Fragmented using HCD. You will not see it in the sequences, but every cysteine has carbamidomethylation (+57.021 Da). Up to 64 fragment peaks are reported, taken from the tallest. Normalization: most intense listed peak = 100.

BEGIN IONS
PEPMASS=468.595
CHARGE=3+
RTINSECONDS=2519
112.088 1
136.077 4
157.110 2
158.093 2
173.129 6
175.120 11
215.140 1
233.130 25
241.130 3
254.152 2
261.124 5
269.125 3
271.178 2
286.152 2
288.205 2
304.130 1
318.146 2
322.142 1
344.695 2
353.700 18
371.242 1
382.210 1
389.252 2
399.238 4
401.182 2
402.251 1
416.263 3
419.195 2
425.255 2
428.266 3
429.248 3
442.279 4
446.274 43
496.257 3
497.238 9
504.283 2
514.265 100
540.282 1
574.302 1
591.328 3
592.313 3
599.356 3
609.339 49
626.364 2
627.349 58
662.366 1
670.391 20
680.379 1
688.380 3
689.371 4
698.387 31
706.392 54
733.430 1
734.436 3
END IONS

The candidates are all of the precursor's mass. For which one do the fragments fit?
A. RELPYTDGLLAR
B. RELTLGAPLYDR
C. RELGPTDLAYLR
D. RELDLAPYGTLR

The answer is D.

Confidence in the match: almost certain
Matched peaks: 175.120 -> y1 +R, 288.205 -> y2 +L, 389.252 -> y3 +T, 446.274 -> y4 +G, 609.339 -> y5 +Y, 706.392 -> y6 +P, 353.700 -> y6 2+, 286.152 -> b2 +RE, 399.238 -> b3 +L, 514.265 -> b4 +D, 627.349 -> b5 +L, 698.387 -> b6 +A, 157.110 -> y1-H2O, 158.093 -> y1-NH3, 271.178 -> y2-NH3, 428.266 -> y4-H2O, 429.248 -> y4-NH3, 591.328 -> y5-H2O, 592.313 -> y5-NH3, 688.380 -> y6-H2O, 689.371 -> y6-NH3, 344.695 -> y6-H2O 2+, 269.125 -> b2-NH3, 382.210 -> b3-NH3, 496.257 -> b4-H2O, 497.238 -> b4-NH3, 680.379 -> b6-H2O, 371.242 -> a3, 599.356 -> a5, 670.391 -> a6, 215.140 -> int(TL), 233.130 -> int(PY-CO), 261.124 -> int(PY), 304.130 -> int(YGT-H2O), 318.146 -> int(PYG), 322.142 -> int(YGT), 419.195 -> int(PYGT), 112.088 -> immonium R-NH3, 136.077 -> immonium Y